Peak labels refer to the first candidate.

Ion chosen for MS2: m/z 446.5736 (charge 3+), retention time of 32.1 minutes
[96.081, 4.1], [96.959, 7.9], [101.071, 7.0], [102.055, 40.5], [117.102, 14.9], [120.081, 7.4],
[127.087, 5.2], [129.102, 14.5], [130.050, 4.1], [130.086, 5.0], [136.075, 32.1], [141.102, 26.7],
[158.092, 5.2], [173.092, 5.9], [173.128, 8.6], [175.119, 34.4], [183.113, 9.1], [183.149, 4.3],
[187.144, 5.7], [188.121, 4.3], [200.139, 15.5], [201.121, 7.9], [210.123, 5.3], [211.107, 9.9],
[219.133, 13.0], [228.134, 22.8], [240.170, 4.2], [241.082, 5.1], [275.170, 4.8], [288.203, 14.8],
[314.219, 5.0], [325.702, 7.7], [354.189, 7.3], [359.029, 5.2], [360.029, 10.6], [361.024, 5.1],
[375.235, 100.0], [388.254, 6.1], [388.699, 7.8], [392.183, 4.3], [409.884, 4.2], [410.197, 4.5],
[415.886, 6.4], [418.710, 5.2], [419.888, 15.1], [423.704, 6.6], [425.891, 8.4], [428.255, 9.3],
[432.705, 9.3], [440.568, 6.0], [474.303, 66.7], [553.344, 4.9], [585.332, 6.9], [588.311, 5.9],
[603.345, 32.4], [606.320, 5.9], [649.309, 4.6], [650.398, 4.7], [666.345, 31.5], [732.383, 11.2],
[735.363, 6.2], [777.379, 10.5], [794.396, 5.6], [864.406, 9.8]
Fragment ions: 175.12 = y1, 288.20 = y2, 375.24 = y3, 188.12 = y3^2, 474.30 = y4, 603.35 = y5, 732.38 = y6, 129.10 = b2^2, 606.32 = b4, 735.36 = b5, 864.41 = b6, 432.71 = b6^2, 158.09 = y1-NH3, 585.33 = y5-H2O, 240.17 = b2-NH3, 588.31 = b4-H2O, 423.70 = b6-H2O^2, 440.57 = p-H2O^3, 173.13 = SL-CO internal, 183.11 = SL-H2O internal, 201.12 = SL internal, 102.06 = E immonium, 136.08 = Y immonium
Rank 1: KKYE[Carbamidomethyl]EEVSLR (very weak, 35%); alternatively KK[Carbamidomethyl]YEEEVSLR (very weak, 30%); alternatively something unlisted (very weak, 35%)
The doubt is over which residue is modified.

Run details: The sample was prepared from Homo sapiens. The protein sample was treated with trypsin for digestion. Fragmentation by HCD; spectra measured on Q Exactive.